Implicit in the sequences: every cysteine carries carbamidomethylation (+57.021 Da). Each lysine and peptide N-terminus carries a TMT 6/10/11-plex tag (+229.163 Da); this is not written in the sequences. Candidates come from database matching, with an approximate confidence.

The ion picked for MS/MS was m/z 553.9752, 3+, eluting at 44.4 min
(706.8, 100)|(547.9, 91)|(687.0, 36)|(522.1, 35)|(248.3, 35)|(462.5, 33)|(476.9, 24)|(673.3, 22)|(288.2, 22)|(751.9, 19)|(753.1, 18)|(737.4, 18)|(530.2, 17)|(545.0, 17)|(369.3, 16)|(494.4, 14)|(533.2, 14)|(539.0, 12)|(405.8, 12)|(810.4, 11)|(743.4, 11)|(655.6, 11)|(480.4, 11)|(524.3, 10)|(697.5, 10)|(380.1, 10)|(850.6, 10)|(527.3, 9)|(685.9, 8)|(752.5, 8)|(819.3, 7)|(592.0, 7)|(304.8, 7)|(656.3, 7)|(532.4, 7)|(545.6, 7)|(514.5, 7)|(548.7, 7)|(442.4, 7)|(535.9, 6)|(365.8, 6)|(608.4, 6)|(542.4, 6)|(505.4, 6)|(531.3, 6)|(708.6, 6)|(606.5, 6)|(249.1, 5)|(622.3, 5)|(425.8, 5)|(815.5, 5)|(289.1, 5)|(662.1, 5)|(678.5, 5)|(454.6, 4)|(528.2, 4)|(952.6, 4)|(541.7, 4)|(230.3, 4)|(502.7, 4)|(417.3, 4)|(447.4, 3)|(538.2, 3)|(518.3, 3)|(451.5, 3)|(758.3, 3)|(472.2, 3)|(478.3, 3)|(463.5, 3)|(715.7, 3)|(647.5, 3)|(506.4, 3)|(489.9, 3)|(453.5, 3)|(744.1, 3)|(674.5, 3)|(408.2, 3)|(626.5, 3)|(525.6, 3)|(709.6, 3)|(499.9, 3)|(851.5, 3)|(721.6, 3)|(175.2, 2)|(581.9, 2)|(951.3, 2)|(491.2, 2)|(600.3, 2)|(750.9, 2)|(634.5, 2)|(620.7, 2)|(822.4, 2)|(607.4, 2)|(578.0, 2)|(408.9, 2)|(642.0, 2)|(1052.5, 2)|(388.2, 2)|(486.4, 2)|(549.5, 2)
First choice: HLQELHQQELR
Posterior probability: 0.99
Other contenders: none close
Modifications: only the fixed ones
Calculated monoisotopic mass: 1658.9055 Da
Precursor error: -1.1 ppm
Intensity explained: 36%
Cleavages seen: 8 of 10
Protein's organism: Paratrimastix pyriformis
Observed mass: 1658.904 Da
Assigned peaks: y2 288.2 | b4 2+ 369.3 | y6 2+ 405.8 | y3 417.3 | y7 2+ 462.5 | b2 480.4 | b6 2+ 494.4 | y4-H2O or y8 2+ 527.3 | prec-H2O 3+ 547.9 | b3 608.4 | b8 2+ 622.3 | y5 673.3 | y5 iso1 674.5 | b9 2+ 687.0 | b4 737.4 | b10 2+ 743.4 | y6 810.4 | b5 850.6 | b5 iso1 851.5 | y8 1052.5

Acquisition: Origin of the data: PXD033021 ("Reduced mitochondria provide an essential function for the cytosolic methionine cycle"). Organism(s): Paratrimastix pyriformis. The sample: material: cells; tmt channels: differential centrifugation subcellular fractions (LOPIT). Digestion enzyme: trypsin. Instrument: Orbitrap Fusion; fragmentation: CID. Low-resolution MS/MS; allow 0.5 m/z on fragment masses.